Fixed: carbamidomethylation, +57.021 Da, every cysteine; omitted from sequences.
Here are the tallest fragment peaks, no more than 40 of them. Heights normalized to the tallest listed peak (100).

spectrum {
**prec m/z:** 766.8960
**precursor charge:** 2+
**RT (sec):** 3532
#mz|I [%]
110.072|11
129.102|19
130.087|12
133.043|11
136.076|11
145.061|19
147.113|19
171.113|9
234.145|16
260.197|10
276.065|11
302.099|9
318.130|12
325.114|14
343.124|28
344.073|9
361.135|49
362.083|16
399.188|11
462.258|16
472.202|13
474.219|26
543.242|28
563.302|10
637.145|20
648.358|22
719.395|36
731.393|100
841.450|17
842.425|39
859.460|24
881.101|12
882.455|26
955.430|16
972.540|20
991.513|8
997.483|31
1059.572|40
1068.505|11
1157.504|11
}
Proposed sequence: [Carbamyl]-TTDLSIQPASTDLK
Assignment confidence: 0.99
Mods: carbamylation on the N-terminus
Monoisotopic mass: 1531.7730 Da
Precursor error: +2.9 ppm
Cleavages seen: 9 of 13
Order not shown by the fragments: T2-D3, P8-A9, S10-D12
Annotated peaks: 129.102 (y(1)-H2O+), 130.087 (y(1)-NH3+), 145.061 (b(1)+), 147.113 (y(1)+), 260.197 (y(2)+), 343.124 (b(3)-H2O+), 361.135 (b(3)+), 472.202 (PASTD internal), 474.219 (b(4)+), 543.242 (b(5)-H2O+), 563.302 (y(5)+), 731.393 (y(7)+), 841.450 (y(8)-H2O+), 842.425 (y(8)-NH3+), 859.460 (y(8)+), 972.540 (y(9)+), 1059.572 (y(10)+)

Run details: Taxon: Homo sapiens. The sample: strain: U2OS; treatment: untreated; time: 0 h; extract: His10-SUMO-2 conjugate purification (denaturing). Cleaved with trypsin. MS/MS fragmentation: HCD.